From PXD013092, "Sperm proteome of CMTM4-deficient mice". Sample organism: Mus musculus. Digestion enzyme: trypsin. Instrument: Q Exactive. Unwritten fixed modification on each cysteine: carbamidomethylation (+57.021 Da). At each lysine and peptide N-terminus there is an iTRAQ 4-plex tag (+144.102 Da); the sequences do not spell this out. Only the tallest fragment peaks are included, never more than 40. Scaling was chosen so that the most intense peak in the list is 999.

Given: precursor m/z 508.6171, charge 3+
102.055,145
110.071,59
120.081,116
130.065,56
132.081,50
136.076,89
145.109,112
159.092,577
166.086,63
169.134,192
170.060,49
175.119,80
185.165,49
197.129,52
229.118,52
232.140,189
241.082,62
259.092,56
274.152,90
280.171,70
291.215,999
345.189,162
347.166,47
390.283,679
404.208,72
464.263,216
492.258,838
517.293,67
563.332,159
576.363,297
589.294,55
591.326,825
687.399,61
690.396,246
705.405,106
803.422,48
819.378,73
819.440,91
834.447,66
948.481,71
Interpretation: EAFVVEEWVK
Confidence: high
PTMs: only the fixed ones; Chemical formula: C67[13C]6H110N14[15N]2O19; Calculated monoisotopic mass: 1522.8275 Da; Cleavages seen: 9 of 9; Source protein: Coatomer subunit beta' (Copb2, O55029); Species: Mus musculus; Order taken from the database: none
Matched peaks: 102.055 = E immonium; 120.081 = F immonium; 145.109 = tag ion; 159.092 = W immonium; 229.118 = int(VE); 241.082 = int(EE-H2O); 259.092 = int(EE); 274.152 = b1; 280.171 = y3-NH3++; 291.215 = y1; 345.189 = b2; 390.283 = y2; 464.263 = a3; 492.258 = b3; 563.332 = a4; 576.363 = y3; 591.326 = b4; 687.399 = y4-H2O; 690.396 = b5; 705.405 = y4; 819.440 = b6; 834.447 = y5; 948.481 = b7